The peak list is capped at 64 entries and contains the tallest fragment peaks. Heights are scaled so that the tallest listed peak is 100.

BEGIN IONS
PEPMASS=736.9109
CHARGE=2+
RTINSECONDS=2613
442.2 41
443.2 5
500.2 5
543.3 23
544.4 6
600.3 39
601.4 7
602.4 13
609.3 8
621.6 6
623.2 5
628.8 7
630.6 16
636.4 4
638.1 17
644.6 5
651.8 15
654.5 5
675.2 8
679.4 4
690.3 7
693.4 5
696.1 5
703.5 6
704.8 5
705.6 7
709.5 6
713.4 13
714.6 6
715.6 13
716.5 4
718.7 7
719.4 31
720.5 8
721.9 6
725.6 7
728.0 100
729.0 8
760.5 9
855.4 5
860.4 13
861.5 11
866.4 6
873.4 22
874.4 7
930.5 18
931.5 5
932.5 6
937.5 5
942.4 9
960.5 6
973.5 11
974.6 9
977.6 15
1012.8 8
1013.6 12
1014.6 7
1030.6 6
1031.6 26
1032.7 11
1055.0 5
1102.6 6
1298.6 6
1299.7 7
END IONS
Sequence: VVATEIM(ox)IGTPAVR
Probability correct: 99%
Modified residues: oxidation on M7
Formula: C64H113N17O20S
Calculated monoisotopic mass: 1471.8069 Da
Precursor error: +0.3 ppm
Share of listed intensity explained: 56%
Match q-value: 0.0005
Precursor neutral mass: 1471.807 Da
Annotated peaks: 442.2 is y4 | 443.2 is y4 13C | 500.2 is b5 | 543.3 is y5 | 544.4 is y5 13C | 600.3 is y6 | 601.4 is y6 13C | 602.4 is y11(2+) | 638.1 is y12(2+) | 713.4 is y7 | 714.6 is y7 13C | 728.0 is precursor-H2O(2+) | 760.5 is b7 | 855.4 is b8-H2O | 860.4 is y8 | 873.4 is b8 | 874.4 is b8 13C | 930.5 is b9 | 931.5 is b9 13C | 973.5 is y9 | 1031.6 is b10 | 1032.7 is b10 13C | 1102.6 is y10 | 1298.6 is b13

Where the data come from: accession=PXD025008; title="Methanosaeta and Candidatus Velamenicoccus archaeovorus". Recorded for this sample: run type: fraction series; organism: Methanosaeta and Candidatus Velamenicoccus archaeovorus (enrichment culture); material: cells; medium: methanogenic medium with limonene as carbon source; fraction: gel slice 02. The digestion used trypsin. Fragmentation by CID; spectra measured on LTQ Orbitrap Velos. MS2 resolution: low (0.5 m/z tolerance).